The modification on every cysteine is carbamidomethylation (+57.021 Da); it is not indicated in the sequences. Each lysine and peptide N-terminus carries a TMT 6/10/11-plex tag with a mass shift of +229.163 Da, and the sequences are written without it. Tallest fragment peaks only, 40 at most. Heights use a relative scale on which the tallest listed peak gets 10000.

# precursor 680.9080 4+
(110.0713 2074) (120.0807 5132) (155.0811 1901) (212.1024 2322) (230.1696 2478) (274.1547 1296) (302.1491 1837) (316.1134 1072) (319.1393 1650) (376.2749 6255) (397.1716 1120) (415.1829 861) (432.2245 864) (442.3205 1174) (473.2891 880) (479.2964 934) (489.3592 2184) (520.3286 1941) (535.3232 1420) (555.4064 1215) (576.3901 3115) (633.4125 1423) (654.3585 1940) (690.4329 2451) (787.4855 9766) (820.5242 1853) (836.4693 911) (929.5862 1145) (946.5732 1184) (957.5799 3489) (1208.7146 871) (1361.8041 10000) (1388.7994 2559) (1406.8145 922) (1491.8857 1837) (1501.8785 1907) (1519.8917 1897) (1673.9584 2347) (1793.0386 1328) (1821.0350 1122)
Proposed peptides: {"VILHQHPPGPTIPGFLPNSLK": "99%"}
Elemental formula: C123[13C]8H208N30[15N]2O30; Monoisotopic mass: 2719.5943 Da; Precursor mass error: +3.1 ppm; Intensity explained: 69%; Bond coverage: 14 of 20; Measured neutral mass: 2719.603 Da
Assignments: 376.27 y1, 489.36 y2, 576.39 y3, 690.43 y4, 787.49 y5, 442.32 b2, 555.41 b3, 820.52 b5, 957.58 b6, 479.30 b6^2+, 1208.71 b9, 1406.81 b11, 1519.89 b12, 1673.96 b14, 1821.04 b15, 1388.80 b11-18, 1501.88 b12-18, 929.59 a6, 1793.04 a15, 155.08 PG internal, 212.10 PN internal, 302.15 PGF internal, 110.07 immonium H, 120.08 immonium F, 230.17 tag ion

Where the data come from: Biological source: Nematostella vectensis. The sample: material: decellularized mesoglea (extracellular matrix). Protease used: trypsin. Recorded on Q Exactive.